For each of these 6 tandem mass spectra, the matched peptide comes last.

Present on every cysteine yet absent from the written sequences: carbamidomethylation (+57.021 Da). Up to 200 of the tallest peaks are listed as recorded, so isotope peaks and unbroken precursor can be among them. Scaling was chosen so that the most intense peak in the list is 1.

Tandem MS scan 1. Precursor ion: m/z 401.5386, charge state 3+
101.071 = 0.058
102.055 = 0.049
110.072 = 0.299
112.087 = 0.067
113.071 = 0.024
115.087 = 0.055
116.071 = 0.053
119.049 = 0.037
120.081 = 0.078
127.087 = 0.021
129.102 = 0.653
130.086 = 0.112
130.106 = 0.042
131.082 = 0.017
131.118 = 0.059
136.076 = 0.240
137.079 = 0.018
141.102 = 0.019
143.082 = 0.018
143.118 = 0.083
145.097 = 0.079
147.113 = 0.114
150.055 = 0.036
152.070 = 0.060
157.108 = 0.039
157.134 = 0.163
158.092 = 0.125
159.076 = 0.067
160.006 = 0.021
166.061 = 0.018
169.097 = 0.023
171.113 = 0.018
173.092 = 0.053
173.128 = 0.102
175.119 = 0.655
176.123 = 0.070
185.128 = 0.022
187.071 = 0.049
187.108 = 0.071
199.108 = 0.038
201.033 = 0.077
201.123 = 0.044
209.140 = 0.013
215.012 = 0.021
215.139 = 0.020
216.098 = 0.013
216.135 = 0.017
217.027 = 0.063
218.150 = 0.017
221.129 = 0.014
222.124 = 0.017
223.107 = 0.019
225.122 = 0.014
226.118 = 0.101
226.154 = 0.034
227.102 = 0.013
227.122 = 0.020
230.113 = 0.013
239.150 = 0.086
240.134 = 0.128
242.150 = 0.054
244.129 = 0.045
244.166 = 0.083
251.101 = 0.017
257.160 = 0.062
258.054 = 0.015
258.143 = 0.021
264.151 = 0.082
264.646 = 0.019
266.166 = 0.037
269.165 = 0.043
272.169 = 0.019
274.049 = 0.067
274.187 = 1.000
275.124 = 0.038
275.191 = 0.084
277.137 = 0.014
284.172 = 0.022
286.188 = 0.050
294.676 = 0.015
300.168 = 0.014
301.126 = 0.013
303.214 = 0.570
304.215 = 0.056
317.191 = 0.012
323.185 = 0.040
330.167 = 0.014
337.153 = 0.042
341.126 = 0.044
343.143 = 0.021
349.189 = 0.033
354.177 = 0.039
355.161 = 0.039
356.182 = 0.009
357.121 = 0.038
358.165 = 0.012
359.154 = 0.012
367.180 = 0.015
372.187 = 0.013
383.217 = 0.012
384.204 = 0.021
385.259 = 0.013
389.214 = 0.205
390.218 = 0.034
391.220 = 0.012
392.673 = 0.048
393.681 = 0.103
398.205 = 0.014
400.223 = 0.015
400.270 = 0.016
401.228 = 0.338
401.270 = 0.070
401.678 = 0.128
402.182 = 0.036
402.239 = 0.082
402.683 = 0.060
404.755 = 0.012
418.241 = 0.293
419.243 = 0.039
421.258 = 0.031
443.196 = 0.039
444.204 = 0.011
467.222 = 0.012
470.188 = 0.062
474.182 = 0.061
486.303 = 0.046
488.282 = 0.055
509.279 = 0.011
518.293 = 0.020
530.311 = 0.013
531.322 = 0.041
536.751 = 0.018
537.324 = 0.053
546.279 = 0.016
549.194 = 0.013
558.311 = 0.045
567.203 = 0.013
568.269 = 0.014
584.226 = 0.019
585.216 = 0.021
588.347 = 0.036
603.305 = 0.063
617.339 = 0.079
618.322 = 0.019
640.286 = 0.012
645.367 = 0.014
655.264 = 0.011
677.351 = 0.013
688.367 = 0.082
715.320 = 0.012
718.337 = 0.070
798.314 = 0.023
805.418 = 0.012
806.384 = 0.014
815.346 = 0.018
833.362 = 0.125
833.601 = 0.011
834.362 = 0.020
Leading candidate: LQKDDDVDVR
ID confidence: 99%
Precursor error: +0.1 ppm
Cleavages seen: 8 of 9
Species: Neurospora crassa
Explained peaks: 101.071 imm. Q, 112.087 imm. R-NH3, 157.108 y1-H2O, 158.092 y1-NH3, 175.119 y1, 176.123 y1 M+1, 225.122 b2-NH3, 242.150 b2, 257.160 y2-NH3, 274.187 y2, 275.191 y2 M+1, 358.165 b6²⁺, 359.154 KDD internal, 372.187 y3-NH3, 389.214 y3, 390.218 y3 M+1, 391.220 y3 M+2, 474.182 KDDD internal, 488.282 y4, 536.751 y9-NH3²⁺, 603.305 y5, 715.320 b6, 718.337 y6, 815.346 y7-H2O, 833.362 y7, 834.362 y7 M+1

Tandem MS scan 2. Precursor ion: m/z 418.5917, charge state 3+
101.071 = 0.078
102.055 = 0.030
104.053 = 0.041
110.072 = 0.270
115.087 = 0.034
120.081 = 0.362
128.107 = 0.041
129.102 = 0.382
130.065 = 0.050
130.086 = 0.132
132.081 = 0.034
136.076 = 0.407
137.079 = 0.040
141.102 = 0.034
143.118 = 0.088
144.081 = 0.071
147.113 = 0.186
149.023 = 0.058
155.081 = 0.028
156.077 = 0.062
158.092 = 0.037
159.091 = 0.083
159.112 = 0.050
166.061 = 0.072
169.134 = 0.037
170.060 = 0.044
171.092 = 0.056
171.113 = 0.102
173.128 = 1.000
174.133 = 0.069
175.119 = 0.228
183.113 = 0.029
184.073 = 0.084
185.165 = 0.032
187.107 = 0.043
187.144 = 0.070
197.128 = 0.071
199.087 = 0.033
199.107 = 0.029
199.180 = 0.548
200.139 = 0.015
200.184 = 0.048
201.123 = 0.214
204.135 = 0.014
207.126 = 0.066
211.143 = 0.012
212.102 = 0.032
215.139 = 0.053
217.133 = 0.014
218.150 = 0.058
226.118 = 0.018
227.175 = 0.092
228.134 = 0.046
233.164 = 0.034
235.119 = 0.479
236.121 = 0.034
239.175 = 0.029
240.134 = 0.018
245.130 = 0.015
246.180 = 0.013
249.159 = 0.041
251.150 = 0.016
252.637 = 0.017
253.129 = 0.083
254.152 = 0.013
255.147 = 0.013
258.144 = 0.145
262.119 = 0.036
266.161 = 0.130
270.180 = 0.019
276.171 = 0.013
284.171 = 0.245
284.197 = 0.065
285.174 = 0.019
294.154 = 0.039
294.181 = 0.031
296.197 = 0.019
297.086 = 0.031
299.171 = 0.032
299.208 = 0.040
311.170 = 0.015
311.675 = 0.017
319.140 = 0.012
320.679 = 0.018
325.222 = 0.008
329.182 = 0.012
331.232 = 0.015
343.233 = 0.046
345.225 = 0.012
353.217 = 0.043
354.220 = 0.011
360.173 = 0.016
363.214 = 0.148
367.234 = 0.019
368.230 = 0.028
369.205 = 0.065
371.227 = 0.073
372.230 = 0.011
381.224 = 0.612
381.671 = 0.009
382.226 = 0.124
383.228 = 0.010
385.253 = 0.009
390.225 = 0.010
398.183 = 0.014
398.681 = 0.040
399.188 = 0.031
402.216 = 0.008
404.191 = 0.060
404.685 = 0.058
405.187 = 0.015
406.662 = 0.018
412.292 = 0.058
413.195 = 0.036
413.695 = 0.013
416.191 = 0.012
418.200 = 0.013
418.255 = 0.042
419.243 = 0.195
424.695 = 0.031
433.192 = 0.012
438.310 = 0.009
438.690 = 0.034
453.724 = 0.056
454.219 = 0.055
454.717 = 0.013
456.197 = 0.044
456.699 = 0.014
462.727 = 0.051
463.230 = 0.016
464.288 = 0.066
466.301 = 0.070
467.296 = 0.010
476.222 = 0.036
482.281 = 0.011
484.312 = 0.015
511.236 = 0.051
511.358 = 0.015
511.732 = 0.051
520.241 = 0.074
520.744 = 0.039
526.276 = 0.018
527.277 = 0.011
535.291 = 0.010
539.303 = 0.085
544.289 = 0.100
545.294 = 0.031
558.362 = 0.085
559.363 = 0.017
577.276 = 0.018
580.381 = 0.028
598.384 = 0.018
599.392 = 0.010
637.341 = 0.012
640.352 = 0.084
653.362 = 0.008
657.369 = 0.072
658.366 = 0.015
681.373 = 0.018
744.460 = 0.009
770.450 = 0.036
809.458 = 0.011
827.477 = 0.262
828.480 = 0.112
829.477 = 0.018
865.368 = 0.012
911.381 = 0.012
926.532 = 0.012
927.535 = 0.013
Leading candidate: LITVGLLYPHK
ID confidence: 99%
Precursor error: -0.9 ppm
Cleavages seen: 8 of 10
Species: Neurospora crassa
Explained peaks: 110.072 imm. H, 129.102 y1-H2O, 130.086 y1-NH3, 136.076 imm. Y, 137.079 imm. Y M+1, 147.113 y1, 199.180 a2, 200.184 a2 M+1, 227.175 b2, 240.134 TVG-H2O internal, 258.144 TVG internal, 266.161 y2-H2O, 270.180 VGL internal, 284.171 y2, 284.197 GLL internal, 285.174 y2 M+1, 320.679 y5-NH3²⁺, 363.214 y3-H2O, 371.227 ITVG internal, 372.230 ITVG internal M+1, 381.224 y3, 382.226 y3 M+1, 383.228 y3 M+2, 398.183 YPH internal, 466.301 b5-H2O, 484.312 b5, 526.276 y4-H2O, 527.277 y4-H2O M+1, 544.289 y4, 545.294 y4 M+1, 640.352 y5-NH3, 657.369 y5, 770.450 y6, 827.477 y7, 828.480 y7 M+1, 829.477 y7 M+2

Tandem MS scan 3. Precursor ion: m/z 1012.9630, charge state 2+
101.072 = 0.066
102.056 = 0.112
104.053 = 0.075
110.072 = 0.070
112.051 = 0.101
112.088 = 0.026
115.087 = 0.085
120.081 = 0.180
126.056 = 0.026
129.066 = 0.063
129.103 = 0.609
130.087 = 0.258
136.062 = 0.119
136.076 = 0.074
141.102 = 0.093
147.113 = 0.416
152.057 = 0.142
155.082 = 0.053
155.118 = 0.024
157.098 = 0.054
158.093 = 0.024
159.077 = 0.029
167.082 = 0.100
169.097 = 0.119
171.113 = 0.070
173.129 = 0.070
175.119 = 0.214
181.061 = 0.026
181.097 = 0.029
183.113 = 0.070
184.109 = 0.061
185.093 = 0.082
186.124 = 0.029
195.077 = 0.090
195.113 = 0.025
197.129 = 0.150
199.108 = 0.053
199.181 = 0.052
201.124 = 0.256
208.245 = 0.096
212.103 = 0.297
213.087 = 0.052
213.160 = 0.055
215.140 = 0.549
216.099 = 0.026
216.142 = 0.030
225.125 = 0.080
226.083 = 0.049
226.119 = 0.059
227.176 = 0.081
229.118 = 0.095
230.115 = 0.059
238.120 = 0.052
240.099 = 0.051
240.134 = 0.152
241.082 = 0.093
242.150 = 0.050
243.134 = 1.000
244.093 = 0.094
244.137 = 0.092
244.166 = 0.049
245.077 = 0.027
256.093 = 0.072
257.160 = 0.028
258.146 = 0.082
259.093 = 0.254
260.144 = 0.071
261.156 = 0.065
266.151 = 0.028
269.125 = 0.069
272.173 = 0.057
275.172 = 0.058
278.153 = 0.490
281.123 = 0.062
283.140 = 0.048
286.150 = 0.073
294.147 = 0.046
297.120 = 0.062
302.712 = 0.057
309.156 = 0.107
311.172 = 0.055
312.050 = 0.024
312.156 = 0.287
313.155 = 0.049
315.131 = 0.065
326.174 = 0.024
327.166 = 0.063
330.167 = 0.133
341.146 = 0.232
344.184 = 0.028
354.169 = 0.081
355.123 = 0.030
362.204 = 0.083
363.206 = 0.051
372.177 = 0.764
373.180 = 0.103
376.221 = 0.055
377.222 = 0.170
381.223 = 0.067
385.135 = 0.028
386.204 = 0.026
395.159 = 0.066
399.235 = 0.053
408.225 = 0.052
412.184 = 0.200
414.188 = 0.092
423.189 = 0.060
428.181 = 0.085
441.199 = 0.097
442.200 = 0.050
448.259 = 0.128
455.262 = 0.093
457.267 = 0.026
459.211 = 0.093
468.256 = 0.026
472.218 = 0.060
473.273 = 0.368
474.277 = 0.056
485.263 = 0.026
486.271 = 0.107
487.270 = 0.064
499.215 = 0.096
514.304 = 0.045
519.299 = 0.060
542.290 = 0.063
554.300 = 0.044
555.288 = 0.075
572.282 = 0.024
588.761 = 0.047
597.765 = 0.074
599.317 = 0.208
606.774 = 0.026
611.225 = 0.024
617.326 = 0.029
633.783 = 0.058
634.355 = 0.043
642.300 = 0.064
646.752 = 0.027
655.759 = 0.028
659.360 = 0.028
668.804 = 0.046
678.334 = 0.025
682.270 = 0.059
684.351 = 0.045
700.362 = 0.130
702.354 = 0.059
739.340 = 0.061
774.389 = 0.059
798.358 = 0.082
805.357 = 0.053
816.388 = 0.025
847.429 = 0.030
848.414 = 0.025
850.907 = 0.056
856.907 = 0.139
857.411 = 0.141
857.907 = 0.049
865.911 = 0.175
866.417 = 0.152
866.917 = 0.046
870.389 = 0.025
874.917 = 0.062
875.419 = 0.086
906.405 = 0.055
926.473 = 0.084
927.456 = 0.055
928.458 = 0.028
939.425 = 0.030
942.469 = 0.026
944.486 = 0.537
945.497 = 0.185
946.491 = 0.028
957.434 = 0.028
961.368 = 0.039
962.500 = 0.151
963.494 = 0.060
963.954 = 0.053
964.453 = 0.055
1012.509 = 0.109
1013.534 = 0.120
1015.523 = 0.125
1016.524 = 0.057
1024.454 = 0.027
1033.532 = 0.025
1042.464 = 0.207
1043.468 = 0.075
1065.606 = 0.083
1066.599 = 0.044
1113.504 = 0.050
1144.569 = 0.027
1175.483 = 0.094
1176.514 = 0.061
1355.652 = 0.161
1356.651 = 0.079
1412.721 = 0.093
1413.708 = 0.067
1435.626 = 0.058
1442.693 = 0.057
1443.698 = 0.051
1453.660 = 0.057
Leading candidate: LEEISPNEAPFTGS[Phospho]PTQK
ID confidence: 98%
Precursor error: -1.2 ppm
Cleavages seen: 9 of 17
Species: Neurospora crassa
Explained peaks: 101.072 imm. Q, 102.056 imm. E, 120.081 imm. F, 129.103 y1-H2O, 130.087 y1-NH3, 147.113 y1, 215.140 a2, 216.142 a2 M+1, 225.125 b2-H2O, 243.134 b2, 244.137 b2 M+1, 257.160 y2-H2O, 258.146 y2-NH3, 275.172 y2, 297.120 NEA-H2O internal, 309.156 PTQ-H2O internal, 312.156 EIS-H2O internal, 315.131 NEA internal, 327.166 PTQ internal, 330.167 EIS internal, 341.146 PNE internal, 344.184 a3, 354.169 b3-H2O, 372.177 b3, 373.180 b3 M+1, 376.221 y3, 412.184 PNEA internal, 428.181 SPNE internal, 455.262 y4-H2O, 457.267 a4, 459.211 EEIS internal, 473.273 y4, 474.277 y4 M+1, 485.263 b4, 542.290 y5-H3PO4, 599.317 y6-H3PO4, 678.334 y13-H3PO4²⁺, 700.362 y7-H3PO4, 847.429 y8-H3PO4, 944.486 y9-H3PO4, 945.497 y9-H3PO4 M+1, 1015.523 y10-H3PO4, 1016.524 y10-H3PO4 M+1, 1024.454 y9-H2O, 1042.464 y9, 1043.468 y9 M+1, 1113.504 y10, 1144.569 y11-H3PO4, 1355.652 y13-H3PO4, 1356.651 y13-H3PO4 M+1, 1435.626 y13-H2O, 1442.693 y14-H3PO4, 1443.698 y14-H3PO4 M+1

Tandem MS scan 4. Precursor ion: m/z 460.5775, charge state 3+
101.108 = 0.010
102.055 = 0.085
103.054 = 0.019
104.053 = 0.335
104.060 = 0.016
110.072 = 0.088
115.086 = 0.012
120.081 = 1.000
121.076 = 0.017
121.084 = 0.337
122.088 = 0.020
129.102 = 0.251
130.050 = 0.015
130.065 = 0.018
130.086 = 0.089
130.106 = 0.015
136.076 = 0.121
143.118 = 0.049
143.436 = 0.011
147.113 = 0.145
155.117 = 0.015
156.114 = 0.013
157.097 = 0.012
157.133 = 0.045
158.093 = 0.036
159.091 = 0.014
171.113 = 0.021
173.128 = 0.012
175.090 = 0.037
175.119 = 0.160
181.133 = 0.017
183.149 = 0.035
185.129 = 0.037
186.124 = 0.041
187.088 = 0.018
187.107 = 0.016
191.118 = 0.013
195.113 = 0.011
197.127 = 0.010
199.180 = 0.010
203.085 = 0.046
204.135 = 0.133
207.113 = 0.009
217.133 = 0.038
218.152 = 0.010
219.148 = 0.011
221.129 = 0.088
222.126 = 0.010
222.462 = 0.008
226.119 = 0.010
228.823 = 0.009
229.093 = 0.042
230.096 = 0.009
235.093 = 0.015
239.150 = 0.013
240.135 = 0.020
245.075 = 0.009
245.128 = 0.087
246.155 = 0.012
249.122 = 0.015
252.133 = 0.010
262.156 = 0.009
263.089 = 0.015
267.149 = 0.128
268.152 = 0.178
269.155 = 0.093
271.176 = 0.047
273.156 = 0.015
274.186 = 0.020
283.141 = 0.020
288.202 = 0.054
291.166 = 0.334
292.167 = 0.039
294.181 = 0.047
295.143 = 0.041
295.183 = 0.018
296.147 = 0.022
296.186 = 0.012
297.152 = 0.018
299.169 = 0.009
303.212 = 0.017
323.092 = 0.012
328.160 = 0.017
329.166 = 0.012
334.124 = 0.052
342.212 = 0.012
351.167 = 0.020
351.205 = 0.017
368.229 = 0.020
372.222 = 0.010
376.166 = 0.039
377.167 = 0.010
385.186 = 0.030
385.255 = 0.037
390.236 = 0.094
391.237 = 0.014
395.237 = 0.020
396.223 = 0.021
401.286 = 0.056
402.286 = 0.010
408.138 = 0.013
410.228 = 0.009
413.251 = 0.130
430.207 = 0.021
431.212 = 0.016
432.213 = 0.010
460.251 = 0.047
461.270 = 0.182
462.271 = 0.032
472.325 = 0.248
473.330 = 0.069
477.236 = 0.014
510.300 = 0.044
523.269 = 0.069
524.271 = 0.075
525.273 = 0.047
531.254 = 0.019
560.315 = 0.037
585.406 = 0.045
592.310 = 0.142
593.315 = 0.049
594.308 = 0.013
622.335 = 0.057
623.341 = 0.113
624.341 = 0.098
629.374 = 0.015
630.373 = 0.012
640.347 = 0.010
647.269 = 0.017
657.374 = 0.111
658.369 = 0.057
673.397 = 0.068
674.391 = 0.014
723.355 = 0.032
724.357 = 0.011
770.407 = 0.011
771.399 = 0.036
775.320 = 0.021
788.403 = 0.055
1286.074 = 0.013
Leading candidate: KVNAPFMMAVSGK
ID confidence: 99%
Precursor error: +0.4 ppm
Cleavages seen: 9 of 12
Species: Neurospora crassa
Explained peaks: 101.108 a1, 104.053 imm. M, 120.081 imm. F, 129.102 y1-H2O, 130.086 y1-NH3, 143.118 AV-CO internal, 147.113 y1, 171.113 AV internal, 175.090 MA-CO internal, 186.124 y2-H2O, 187.107 y2-NH3, 203.085 MA internal, 204.135 y2, 217.133 PF-CO internal, 235.093 MM-CO internal, 245.128 PF internal, 263.089 MM internal, 273.156 y3-H2O, 283.141 NAP internal, 291.166 y3, 292.167 y3 M+1, 334.124 MMA internal, 342.212 b3, 372.222 y4-H2O, 376.166 PFM internal, 377.167 PFM internal M+1, 385.255 a4, 390.236 y4, 391.237 y4 M+1, 395.237 b4-H2O, 396.223 b4-NH3, 413.251 b4, 430.207 NAPF internal, 510.300 b5, 592.310 y6, 593.315 y6 M+1, 629.374 a6, 630.373 a6 M+1, 640.347 b6-NH3, 657.374 b6, 723.355 y7, 724.357 y7 M+1, 770.407 b7-H2O, 771.399 b7-NH3, 788.403 b7

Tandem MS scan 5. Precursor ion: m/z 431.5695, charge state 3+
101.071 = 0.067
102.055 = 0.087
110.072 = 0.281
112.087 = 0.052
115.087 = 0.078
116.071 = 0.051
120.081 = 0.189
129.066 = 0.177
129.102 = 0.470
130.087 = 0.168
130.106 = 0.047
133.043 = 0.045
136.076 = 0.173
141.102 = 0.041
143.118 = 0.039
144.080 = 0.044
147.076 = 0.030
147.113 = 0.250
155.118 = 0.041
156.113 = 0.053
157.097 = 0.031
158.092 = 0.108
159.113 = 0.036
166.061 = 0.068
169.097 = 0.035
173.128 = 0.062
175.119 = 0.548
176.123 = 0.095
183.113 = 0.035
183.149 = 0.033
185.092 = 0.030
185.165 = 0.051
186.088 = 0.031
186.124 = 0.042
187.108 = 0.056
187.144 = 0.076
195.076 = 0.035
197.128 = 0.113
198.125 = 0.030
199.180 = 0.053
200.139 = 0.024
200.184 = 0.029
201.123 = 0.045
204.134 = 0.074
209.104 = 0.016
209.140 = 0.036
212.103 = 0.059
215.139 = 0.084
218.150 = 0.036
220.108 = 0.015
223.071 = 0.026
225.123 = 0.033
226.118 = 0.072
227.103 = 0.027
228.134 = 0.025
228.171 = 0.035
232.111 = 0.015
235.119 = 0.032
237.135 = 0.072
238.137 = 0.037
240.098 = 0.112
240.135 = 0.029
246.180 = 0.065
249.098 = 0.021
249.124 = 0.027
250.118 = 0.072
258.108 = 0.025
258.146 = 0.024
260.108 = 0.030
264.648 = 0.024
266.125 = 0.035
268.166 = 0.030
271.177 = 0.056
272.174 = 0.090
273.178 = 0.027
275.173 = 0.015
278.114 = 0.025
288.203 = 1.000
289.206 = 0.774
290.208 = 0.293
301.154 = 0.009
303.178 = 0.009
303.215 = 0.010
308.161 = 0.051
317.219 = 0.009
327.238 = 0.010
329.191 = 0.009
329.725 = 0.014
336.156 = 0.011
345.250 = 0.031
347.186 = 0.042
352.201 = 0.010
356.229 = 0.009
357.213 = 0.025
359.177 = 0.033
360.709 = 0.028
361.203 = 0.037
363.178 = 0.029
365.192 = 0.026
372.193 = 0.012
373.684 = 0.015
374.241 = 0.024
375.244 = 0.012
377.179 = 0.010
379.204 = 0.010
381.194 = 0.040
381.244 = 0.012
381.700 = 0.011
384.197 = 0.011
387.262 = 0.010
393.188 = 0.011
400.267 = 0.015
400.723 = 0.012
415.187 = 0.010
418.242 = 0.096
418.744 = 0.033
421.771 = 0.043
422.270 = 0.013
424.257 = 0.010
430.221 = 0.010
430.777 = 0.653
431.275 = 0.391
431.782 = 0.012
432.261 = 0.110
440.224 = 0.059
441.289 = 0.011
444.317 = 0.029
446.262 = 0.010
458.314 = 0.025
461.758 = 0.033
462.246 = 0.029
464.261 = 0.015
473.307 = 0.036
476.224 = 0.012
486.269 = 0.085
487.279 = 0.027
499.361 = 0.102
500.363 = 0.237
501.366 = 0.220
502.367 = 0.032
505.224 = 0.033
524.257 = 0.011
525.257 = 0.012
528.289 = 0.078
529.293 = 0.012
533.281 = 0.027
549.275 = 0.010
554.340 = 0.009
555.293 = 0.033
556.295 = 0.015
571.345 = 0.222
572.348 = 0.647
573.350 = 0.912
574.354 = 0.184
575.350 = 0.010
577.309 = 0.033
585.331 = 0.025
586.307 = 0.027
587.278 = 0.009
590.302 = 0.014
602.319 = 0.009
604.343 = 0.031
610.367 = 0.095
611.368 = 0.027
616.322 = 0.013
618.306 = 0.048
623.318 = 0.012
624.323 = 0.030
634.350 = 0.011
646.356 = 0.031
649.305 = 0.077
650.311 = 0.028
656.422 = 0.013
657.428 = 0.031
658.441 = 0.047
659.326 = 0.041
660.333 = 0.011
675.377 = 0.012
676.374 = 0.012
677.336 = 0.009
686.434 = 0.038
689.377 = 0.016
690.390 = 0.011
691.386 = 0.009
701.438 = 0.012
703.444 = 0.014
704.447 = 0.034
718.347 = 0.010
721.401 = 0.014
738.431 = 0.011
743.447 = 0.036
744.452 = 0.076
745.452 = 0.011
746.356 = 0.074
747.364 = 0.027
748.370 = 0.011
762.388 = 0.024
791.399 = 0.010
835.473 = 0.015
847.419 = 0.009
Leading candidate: EQLSPQHVQVK
ID confidence: 90%
Precursor error: -1.4 ppm
Cleavages seen: 9 of 10
Species: Neurospora crassa
Explained peaks: 101.071 imm. Q, 102.055 a1, 110.072 imm. H, 129.102 y1-H2O, 130.087 y1-NH3, 130.106 y1-H2O M+1, 147.113 y1, 228.171 y2-H2O, 240.098 b2-H2O, 246.180 y2, 258.108 b2, 356.229 y3-H2O, 357.213 y3-NH3, 361.203 y6-NH3²⁺, 374.241 y3, 375.244 y3 M+1, 418.242 y7²⁺, 418.744 y7²⁺ M+1, 461.758 y8²⁺, 473.307 y4, 610.367 y5, 611.368 y5 M+1, 721.401 y6-NH3, 738.431 y6, 835.473 y7

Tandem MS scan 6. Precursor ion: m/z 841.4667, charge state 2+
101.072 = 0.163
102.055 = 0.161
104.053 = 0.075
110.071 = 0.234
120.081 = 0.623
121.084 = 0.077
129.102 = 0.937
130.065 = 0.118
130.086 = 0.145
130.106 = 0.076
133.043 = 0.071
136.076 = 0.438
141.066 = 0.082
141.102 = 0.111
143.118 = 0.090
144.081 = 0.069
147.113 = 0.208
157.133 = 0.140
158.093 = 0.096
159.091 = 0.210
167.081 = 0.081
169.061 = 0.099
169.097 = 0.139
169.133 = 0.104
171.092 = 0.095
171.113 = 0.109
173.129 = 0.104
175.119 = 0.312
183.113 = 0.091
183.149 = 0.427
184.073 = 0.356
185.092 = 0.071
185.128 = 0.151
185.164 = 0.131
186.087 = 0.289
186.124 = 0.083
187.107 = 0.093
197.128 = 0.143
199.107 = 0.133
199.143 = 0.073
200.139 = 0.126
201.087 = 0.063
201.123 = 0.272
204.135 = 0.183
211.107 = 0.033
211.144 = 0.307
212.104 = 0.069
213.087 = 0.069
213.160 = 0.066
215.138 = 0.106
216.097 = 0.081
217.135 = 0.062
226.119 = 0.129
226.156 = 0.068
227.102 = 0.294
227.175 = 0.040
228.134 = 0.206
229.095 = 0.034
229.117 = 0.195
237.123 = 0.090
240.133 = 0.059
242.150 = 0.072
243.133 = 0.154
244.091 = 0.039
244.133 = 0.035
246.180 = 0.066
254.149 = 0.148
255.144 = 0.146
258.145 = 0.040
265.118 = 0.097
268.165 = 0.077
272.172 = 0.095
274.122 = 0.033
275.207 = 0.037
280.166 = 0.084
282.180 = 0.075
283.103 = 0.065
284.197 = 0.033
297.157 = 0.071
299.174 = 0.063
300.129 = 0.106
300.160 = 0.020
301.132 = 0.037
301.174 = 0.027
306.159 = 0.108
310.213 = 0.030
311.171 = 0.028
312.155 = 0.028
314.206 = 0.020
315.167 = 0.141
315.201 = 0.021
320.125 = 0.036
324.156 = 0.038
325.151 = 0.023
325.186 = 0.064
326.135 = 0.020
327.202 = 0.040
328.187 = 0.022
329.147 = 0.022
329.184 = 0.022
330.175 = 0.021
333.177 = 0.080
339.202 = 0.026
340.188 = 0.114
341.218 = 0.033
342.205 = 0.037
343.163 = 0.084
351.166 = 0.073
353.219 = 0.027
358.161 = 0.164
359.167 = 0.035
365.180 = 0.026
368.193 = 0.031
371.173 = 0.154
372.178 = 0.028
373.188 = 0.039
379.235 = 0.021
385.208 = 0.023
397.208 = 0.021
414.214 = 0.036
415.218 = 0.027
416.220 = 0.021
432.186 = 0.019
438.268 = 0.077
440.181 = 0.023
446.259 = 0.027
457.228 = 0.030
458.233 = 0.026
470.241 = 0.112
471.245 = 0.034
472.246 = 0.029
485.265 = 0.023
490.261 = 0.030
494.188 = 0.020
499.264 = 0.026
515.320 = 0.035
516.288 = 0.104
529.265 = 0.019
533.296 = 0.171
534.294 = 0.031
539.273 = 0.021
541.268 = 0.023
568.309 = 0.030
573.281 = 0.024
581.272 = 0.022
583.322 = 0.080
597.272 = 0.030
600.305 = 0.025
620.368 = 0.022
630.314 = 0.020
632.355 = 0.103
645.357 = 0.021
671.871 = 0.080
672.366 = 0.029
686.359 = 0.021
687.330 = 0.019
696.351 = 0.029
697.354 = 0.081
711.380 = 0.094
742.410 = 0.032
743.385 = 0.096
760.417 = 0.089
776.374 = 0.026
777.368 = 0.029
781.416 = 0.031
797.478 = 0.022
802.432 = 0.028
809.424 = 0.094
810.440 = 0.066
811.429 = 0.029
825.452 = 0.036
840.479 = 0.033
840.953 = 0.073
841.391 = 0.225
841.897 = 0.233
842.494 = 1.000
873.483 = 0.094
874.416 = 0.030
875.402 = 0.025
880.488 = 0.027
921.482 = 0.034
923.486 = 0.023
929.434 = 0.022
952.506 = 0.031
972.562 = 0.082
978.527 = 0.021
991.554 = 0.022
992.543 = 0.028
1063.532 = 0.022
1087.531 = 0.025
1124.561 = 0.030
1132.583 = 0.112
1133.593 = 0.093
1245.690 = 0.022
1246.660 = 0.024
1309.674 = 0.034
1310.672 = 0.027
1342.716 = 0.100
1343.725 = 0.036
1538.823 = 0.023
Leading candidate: LPEPLCVIQVSLEGK
ID confidence: 99%
Precursor error: +4.0 ppm
Cleavages seen: 13 of 14
Species: Neurospora crassa
Explained peaks: 101.072 imm. Q, 102.055 imm. E, 129.102 y1-H2O, 130.086 y1-NH3, 130.106 y1-H2O M+1, 133.043 imm. C(cam), 147.113 y1, 183.149 a2, 186.124 y2-H2O, 187.107 y2-NH3, 204.135 y2, 211.144 b2, 315.167 y3-H2O, 333.177 y3, 340.188 b3, 446.259 y4, 533.296 y5, 632.355 y6, 671.871 y12²⁺, 742.410 y7-H2O, 743.385 y7-NH3, 760.417 y7, 809.424 b7, 972.562 y9, 1132.583 y10, 1133.593 y10 M+1, 1245.690 y11, 1342.716 y12, 1343.725 y12 M+1

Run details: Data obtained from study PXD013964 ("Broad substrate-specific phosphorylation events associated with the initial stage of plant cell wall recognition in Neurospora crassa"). Taxonomy: Neurospora crassa. Cleaved with trypsin. The mass spectrometer used for acquisition was Q Exactive.